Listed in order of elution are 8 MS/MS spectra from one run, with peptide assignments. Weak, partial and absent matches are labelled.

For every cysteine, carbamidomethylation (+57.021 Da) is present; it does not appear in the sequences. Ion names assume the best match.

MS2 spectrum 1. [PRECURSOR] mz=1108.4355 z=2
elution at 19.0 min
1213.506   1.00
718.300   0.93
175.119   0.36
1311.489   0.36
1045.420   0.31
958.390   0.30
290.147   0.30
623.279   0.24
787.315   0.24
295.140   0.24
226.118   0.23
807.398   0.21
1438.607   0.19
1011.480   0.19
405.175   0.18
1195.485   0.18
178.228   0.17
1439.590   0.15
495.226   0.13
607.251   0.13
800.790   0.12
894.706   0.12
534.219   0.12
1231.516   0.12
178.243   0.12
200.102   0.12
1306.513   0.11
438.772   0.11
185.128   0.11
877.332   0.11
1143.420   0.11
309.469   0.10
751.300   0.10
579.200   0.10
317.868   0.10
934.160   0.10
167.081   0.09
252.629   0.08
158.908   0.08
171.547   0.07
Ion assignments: 175.12 [y1 +R]; 290.15 [y2 +D]; 405.18 [y3 +D]; 534.22 [y4 +E]; 718.30 [y6 +PS]; 1311.49 [y12]; 185.13 [b2 +LA]; 787.32 [y7-H3PO4]; 958.39 [y9-H3PO4]; 1045.42 [y10-H3PO4]; 1213.51 [y12-H3PO4]; 607.25 [y12-H3PO4²⁺]; 1438.61 [y14-H3PO4]; 807.40 [b9-H3PO4]; 200.10 [internal-AAG]; 226.12 [internal-PQ]
Sequence: LAAGAES(ph)PQPASGNS(ph)PSEDDR (prob. 98%)
Molecular formula: C82H132N26O42P2 | Monoisotopic mass: 2214.8468 Da | From protein: Protein kinase C epsilon type (Prkce, P16054)

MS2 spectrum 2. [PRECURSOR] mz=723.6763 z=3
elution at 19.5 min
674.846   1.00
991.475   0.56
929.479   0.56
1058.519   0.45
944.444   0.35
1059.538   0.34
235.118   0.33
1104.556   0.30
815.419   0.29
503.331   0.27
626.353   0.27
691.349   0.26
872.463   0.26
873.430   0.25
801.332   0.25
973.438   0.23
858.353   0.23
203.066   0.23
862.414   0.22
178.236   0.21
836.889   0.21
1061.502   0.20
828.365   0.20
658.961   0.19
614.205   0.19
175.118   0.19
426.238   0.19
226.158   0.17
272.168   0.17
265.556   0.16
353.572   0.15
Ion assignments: 175.12 [y1 +R]; 272.17 [y2 +P]; 872.46 [y8]; 929.48 [y9 +G]; 1058.52 [y10 +E]; 235.12 [b2 +HP]; 801.33 [b7]; 858.35 [b8 +G]
Sequence: HPS(ph)SQLAGPGVEGGEGTQKPR (prob. 50%); alternatively HPSS(ph)QLAGPGVEGGEGTQKPR (prob. 40%)
From protein: Proline-rich transmembrane protein 2 (Prrt2, E9PUL5)

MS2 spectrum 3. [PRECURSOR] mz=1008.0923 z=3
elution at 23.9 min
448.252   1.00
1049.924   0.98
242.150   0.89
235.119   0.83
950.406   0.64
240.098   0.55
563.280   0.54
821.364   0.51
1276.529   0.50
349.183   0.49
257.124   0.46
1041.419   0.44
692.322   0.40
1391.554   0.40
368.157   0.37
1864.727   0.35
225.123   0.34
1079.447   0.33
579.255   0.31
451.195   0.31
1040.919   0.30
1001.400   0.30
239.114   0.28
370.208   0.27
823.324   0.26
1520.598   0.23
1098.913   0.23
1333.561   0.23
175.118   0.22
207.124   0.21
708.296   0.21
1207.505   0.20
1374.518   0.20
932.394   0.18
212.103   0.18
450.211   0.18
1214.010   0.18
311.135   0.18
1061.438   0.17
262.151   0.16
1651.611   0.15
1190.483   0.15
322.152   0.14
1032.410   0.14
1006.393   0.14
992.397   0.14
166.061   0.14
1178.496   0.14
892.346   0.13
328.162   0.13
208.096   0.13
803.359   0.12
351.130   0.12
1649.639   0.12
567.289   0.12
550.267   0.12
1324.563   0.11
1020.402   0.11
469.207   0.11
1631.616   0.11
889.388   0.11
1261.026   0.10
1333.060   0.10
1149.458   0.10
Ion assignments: 175.12 [y1 +R]; 262.15 [y2 +S]; 349.18 [y3 +S]; 448.25 [y4 +V]; 563.28 [y5 +D]; 692.32 [y6 +E]; 821.36 [y7 +E]; 950.41 [y8 +E]; 1079.45 [y9 +E]; 1207.51 [y10 +Q]; 1098.91 [y18²⁺]; 242.15 [b2 +IQ]; 370.21 [b3 +Q]; 803.36 [y7-H2O]; 932.39 [y8-H2O]; 1061.44 [y9-H2O]; 1190.48 [y10-NH3]; 1276.53 [y11-H3PO4]; 1391.55 [y12-H3PO4]; 1520.60 [y13-H3PO4]; 1649.64 [y14-H3PO4]; 1864.73 [y16-H3PO4]; 1001.40 [y17-H3PO4²⁺]; 1049.92 [y18-H3PO4²⁺]; 1178.50 [y21-H3PO4²⁺]; 1214.01 [y22-H3PO4²⁺]; 225.12 [b2-NH3]; 207.12 [internal-PH-CO]; 235.12 [internal-PH]; 257.12 [internal-QQ]; 322.15 [internal-PHS]; 328.16 [internal-QQA]; 450.21 [internal-PHSQ]; 579.26 [internal-PHSQE]; 708.30 [internal-PHSQEE]
Sequence: IQQQAGTVPHSQEEDS(ph)QEEEEDVSSR (prob. 99%)
Molecular formula: C117H185N36O56P | Monoisotopic mass: 3021.2473 Da | From protein: Transmembrane protein 51 (Tmem51, Q99LG1)

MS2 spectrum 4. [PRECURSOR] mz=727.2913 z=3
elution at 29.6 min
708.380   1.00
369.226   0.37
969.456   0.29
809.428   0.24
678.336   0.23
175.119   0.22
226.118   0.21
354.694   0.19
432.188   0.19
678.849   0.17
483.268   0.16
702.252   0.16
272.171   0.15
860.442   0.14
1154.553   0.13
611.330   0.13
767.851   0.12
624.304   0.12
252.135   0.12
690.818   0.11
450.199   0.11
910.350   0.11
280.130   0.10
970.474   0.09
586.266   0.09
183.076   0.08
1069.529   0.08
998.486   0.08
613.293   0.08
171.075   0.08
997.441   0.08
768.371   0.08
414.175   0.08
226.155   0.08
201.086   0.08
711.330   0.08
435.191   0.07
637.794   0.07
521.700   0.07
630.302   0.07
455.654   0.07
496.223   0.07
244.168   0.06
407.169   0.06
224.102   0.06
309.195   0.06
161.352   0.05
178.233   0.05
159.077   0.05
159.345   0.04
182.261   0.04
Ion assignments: 175.12 [y1 +R]; 272.17 [y2 +P]; 369.23 [y3 +P]; 483.27 [y4 +N]; 611.33 [y5 +Q]; 708.38 [y6 +P]; 354.69 [y6²⁺]; 809.43 [y7 +T]; 969.46 [y8 +C]; 1154.55 [y11 +GGA]; 690.82 [y13²⁺ +PE]; 767.85 [y15²⁺ +PG]; 183.08 [b2-H3PO4]; 280.13 [b3-H3PO4]; 702.25 [b7-H3PO4]; 226.12 [internal-PQ]; 252.14 [internal-PGP]
Sequence: (ac)-AS(ph)PTS(ph)PGPEGGACTPQNPPR (prob. 75%); alternatively (ac)-ASPT(ph)S(ph)PGPEGGACTPQNPPR (prob. 10%); alternatively (ac)-AS(ph)PT(ph)SPGPEGGACTPQNPPR (prob. 10%)
From protein: Isoform 2 of Ankyrin-2 (Ank2, Q8C8R3-2)

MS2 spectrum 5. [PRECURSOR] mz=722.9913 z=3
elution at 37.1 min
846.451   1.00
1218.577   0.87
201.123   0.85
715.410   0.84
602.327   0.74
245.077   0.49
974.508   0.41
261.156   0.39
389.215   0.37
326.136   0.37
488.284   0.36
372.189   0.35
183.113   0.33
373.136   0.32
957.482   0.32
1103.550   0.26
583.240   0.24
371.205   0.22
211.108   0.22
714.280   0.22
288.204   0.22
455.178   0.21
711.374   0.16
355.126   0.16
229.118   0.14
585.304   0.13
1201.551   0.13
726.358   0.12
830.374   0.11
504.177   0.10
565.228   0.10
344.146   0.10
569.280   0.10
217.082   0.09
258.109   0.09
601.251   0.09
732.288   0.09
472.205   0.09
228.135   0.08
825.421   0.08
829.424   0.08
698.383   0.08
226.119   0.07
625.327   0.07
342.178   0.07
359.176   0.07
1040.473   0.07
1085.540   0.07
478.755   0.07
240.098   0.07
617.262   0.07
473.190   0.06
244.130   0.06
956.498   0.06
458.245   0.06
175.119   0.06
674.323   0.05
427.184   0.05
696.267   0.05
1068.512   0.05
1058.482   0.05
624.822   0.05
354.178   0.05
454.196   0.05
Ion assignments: 175.12 [y1 +R]; 288.20 [y2 +L]; 726.36 [y6]; 825.42 [y7 +V]; 711.37 [y12²⁺]
Sequence: S(ph)SSDTSTPEELKVHEGDLR (prob. 25%); alternatively SSSDTST(ph)PEELKVHEGDLR (prob. 25%); alternatively SSSDTS(ph)TPEELKVHEGDLR (prob. 15%); alternatively SS(ph)SDTSTPEELKVHEGDLR (prob. 10%)
Probable co-eluting peptide: EVDEQMLNVQNK, 2+, precursor 723.85. Ions: 229.12 [b2]; 261.16 [y2]; 344.15 [b3]; 389.22 [y3]; 473.19 [b4]; 488.28 [y4]; 601.25 [b5]; 602.33 [y5]; 715.41 [y6]; 732.29 [b6]; 846.45 [y7]; 974.51 [y8]; 1058.48 [b9]; 1103.55 [y9]; 1218.58 [y10]

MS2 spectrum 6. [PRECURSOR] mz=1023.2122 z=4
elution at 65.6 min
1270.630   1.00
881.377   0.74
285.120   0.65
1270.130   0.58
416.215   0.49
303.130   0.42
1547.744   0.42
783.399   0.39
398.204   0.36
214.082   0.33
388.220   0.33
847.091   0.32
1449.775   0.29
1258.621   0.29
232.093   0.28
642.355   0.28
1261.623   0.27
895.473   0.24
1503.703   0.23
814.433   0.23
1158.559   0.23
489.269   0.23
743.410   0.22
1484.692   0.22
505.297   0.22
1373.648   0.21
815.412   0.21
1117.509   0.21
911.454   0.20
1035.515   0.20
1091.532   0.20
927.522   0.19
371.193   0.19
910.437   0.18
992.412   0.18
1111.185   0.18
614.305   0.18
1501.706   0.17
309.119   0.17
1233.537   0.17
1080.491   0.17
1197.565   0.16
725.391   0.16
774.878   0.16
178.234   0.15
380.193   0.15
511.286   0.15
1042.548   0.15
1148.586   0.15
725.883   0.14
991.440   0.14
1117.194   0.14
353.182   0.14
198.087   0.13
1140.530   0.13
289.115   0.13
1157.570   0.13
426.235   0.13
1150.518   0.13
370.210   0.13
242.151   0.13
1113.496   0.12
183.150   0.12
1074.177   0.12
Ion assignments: 505.30 [y5]; 642.36 [y6 +H]; 743.41 [y7 +T]; 814.43 [y8 +A]; 927.52 [y9 +L]; 1042.55 [y10 +D]; 1258.62 [y12 +SE]; 1373.65 [y13 +D]; 1501.71 [y14 +Q]; 815.41 [y15²⁺ +K]; 1035.52 [y19²⁺]; 1157.57 [y21²⁺ +DE]; 1270.13 [y23²⁺ +PK]; 847.09 [y23³⁺]; 232.09 [b3 +SGS]; 303.13 [b4 +A]; 416.22 [b5 +L]; 725.39 [y7-H2O]; 1484.69 [y14-NH3]; 1091.53 [y20-NH3²⁺]; 1261.62 [y23-NH3²⁺]; 214.08 [b3-H2O]; 285.12 [b4-H2O]; 398.20 [b5-H2O]; 511.29 [b6-H2O]; 388.22 [a5]; 242.15 [internal-LQ]; 1270.63 [y23²⁺ M+1]
Sequence: SGSALLQS(ph)QS(ph)STEDPKDEPTELKQDSEDLATHSSALK (prob. 20%); alternatively SGSALLQS(ph)QSS(ph)TEDPKDEPTELKQDSEDLATHSSALK (prob. 20%); alternatively SGSALLQSQS(ph)S(ph)TEDPKDEPTELKQDSEDLATHSSALK (prob. 15%); alternatively SGSALLQS(ph)QSST(ph)EDPKDEPTELKQDSEDLATHSSALK (prob. 10%)

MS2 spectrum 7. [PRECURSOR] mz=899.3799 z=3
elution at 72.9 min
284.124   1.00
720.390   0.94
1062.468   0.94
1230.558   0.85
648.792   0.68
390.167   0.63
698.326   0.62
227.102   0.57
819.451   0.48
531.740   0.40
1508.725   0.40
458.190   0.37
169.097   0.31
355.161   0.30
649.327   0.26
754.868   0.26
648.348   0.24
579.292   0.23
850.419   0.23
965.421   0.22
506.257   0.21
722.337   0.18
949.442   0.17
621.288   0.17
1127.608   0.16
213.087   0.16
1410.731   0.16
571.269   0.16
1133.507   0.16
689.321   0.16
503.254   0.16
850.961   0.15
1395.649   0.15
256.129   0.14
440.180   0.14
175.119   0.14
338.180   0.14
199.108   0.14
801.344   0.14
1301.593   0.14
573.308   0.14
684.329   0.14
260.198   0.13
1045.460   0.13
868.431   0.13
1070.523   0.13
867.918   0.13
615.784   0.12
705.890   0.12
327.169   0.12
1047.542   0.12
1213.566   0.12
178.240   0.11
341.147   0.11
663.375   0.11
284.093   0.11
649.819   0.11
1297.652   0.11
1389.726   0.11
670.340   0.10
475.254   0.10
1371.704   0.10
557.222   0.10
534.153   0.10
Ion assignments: 260.20 [y2 +LK]; 663.38 [y7]; 720.39 [y8 +G]; 819.45 [y9 +V]; 1389.73 [y15]; 1371.70 [y15-H2O]; 557.22 [b6-H3PO4]
Sequence: S(ph)DDGLSTASS(ph)PEPGTSDLVGSASSALK (prob. 20%); alternatively SDDGLS(ph)TASS(ph)PEPGTSDLVGSASSALK (prob. 10%); alternatively S(ph)DDGLSTAS(ph)SPEPGTSDLVGSASSALK (prob. 5%); alternatively SDDGLSTAS(ph)S(ph)PEPGTSDLVGSASSALK (prob. 5%)

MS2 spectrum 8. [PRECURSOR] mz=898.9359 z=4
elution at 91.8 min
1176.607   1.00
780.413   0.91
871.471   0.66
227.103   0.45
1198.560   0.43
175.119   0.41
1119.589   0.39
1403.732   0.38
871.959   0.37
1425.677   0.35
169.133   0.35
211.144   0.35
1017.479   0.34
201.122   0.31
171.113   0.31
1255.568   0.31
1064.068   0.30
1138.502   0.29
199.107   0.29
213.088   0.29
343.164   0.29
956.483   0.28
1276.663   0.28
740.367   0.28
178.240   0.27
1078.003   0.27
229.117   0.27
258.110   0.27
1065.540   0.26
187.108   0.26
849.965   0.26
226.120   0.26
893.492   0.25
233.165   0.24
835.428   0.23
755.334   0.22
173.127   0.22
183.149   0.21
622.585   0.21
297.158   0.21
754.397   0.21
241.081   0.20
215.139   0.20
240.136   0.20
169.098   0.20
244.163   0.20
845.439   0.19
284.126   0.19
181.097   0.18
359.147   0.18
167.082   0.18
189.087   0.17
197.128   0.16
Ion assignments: 175.12 [y1 +R]; 780.41 [y8]; 893.49 [y9 +L]; 1119.59 [y11 +PE]; 1176.61 [y12 +G]; 1403.73 [y15 +GAV]; 871.47 [y18²⁺ +PLQ]; 1064.07 [y23²⁺]; 169.10 [b2-H3PO4]; 1255.57 [b12-H3PO4]; 1425.68 [b14-H3PO4]; 258.11 [internal-AGE]; 284.13 [internal-GPE]
Sequence: VS(ph)PPAS(ph)PTLDVELGAGEAPLQGAVGPELPLGGSHGR (prob. 55%); alternatively VSPPAS(ph)PT(ph)LDVELGAGEAPLQGAVGPELPLGGSHGR (prob. 25%); alternatively VS(ph)PPASPT(ph)LDVELGAGEAPLQGAVGPELPLGGSHGR (prob. 5%)
From protein: E3 ubiquitin-protein ligase SH3RF1 (Sh3rf1, Q69ZI1)

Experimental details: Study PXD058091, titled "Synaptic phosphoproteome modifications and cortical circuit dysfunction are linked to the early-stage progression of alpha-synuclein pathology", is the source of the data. The sample was obtained from Mus musculus. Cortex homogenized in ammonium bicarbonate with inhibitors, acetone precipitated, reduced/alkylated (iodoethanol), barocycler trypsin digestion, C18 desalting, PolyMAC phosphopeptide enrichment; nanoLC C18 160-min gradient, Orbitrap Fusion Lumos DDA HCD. Experimental condition: strain: C57; material: sensorimotor cortex homogenate; treatment: alpha-synuclein preformed fibrils; time: 3 months post-injection; extract: phosphopeptide enrichment (PolyMAC). The proteins were cleaved with trypsin. Recorded with HCD fragmentation (instrument: Orbitrap Fusion Lumos).